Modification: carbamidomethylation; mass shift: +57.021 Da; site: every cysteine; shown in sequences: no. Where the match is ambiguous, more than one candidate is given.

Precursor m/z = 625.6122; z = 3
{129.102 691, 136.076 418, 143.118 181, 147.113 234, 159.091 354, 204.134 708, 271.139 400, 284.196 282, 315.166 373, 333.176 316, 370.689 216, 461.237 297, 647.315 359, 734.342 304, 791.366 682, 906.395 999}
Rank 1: LK[+114.0429]EYSSM[+15.9949]DGSWQEGK
Confidence in the match: almost certain
Formula: C79H119N21O30S | Calculated monoisotopic mass: 1873.8152 Da | Bonds covered: 8 of 14 | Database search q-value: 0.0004 | Protein: Sphingosine-1-phosphate lyase 1 (Sgpl1, Q8R0X7) | Position in protein: 130-144 | Measured neutral mass: 1873.815 Da
Fragment matches: 147.113 is y1 +K; 204.134 is y2 +G; 333.176 is y3 +E; 461.237 is y4 +Q; 647.315 is y5 +W; 734.342 is y6 +S; 791.366 is y7 +G; 906.395 is y8 +D; 129.102 is y1-H2O; 315.166 is y3-H2O; 136.076 is Y immonium; 159.091 is W immonium

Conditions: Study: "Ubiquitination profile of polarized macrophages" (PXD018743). The sample was prepared from Mus musculus. Proteolytic enzyme: trypsin. Peptides were fragmented with HCD and the spectra were recorded on Q Exactive.